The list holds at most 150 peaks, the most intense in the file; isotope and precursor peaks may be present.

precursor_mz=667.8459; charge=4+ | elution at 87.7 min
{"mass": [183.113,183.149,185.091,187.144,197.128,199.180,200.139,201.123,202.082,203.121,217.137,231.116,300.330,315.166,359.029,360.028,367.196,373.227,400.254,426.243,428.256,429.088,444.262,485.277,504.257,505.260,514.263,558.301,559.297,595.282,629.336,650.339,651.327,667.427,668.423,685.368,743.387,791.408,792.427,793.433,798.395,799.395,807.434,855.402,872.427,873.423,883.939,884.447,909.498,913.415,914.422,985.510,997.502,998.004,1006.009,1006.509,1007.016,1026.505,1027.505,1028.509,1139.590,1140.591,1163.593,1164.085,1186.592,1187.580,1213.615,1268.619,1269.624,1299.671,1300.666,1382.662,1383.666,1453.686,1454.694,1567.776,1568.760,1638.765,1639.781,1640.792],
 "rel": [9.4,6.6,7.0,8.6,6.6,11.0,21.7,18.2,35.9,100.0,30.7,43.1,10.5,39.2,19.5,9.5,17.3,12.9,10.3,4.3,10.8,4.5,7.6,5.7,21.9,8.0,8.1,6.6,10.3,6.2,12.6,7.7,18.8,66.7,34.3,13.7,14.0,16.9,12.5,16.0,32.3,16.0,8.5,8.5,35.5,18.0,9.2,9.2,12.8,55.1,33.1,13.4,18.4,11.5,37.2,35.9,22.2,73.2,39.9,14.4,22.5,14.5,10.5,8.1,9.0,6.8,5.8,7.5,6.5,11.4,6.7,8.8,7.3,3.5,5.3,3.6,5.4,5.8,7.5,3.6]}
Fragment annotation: 367.196 (y3); 504.257 (y4); 651.327 (y5); 798.395 (y6); 913.415 (y7); 1026.505 (y8); 1139.590 (y9); 1268.619 (y10); 1382.662 (y11); 1453.686 (y12); 1567.776 (y13); 1638.765 (y14); 883.939 (y15++); 1006.009 (y17++); 231.116 (b2); 997.502 (y17-NH3++); 203.121 (a2); 183.113 (internal-IS-H2O); 200.139 (internal-KA); 201.123 (internal-IS); 202.082 (internal-SN); 315.166 (internal-ISN); 444.262 (internal-PFKA); 558.301 (internal-PFKAN); 505.260 (y4 M+1); 799.395 (y6 M+1); 884.447 (y15++ M+1); 914.422 (y7 M+1); 998.004 (y17-NH3++ M+1); 1006.509 (y17++ M+1); 1007.016 (y17++ M+2); 1027.505 (y8 M+1); 1028.509 (y8 M+2); 1140.591 (y9 M+1); 1269.624 (y10 M+1); 1383.666 (y11 M+1); 1454.694 (y12 M+1); 1639.781 (y14 M+1); 1640.792 (y14 M+2)
Candidates:
  VMISNLPFKANANEILDFFHGYK [firm]
Modified residues: none | Mass error: +1.0 ppm | Share of listed intensity explained: 61% | Bond coverage: 15 of 22 | Neutral mass: 2667.354 Da | Residues the ladder does not order: V1-M2, I3-L6, P7-F8, G21-K23

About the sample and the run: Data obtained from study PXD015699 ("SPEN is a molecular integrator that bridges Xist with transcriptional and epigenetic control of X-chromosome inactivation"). Derived from Mus musculus. Sample conditions: material: nuclear extract; extract: GFP-trap immunoprecipitate. Proteolytic enzyme: trypsin. Run on Q Exactive HF-X, fragmented with HCD.